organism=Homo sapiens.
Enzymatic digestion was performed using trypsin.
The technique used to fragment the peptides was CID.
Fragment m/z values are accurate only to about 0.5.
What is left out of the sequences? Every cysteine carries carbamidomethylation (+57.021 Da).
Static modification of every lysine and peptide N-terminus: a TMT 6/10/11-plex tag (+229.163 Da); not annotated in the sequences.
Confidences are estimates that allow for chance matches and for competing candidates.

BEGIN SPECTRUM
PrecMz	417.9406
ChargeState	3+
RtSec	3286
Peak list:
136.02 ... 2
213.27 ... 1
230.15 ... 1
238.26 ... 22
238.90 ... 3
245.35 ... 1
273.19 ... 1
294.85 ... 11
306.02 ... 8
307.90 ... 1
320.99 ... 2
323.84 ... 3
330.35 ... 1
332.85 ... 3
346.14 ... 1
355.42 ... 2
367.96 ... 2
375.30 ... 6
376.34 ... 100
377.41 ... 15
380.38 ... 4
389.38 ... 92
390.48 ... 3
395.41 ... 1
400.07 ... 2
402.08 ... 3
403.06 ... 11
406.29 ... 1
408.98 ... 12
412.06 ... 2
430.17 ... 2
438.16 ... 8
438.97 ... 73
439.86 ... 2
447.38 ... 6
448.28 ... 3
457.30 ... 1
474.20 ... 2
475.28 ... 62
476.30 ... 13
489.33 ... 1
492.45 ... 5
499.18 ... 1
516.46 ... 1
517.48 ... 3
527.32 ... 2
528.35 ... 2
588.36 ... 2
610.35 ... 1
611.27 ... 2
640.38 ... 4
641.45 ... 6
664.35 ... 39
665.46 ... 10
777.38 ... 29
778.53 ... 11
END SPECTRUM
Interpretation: LSSFIVK
ID confidence: very likely
Modifications: only the fixed ones
Formula: C54[13C]8H104N10[15N]2O14
Calculated monoisotopic mass: 1250.8004 Da
Intensity explained: 82%
Backbone bonds with an ion: 3 of 6
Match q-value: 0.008
Labelled peaks: 238.26 y2 2+, 294.85 y3 2+, 323.84 b4-H2O 2+, 332.85 b4 2+, 376.34 y1, 377.41 y1 13C, 380.38 b5-H2O 2+, 389.38 b5 2+, 403.06 y5-H2O 2+ or y5-NH3 2+, 438.97 b6 2+, 475.28 y2, 476.30 y2 13C, 588.36 y3, 664.35 b4, 665.46 b4 13C, 777.38 b5, 778.53 b5 13C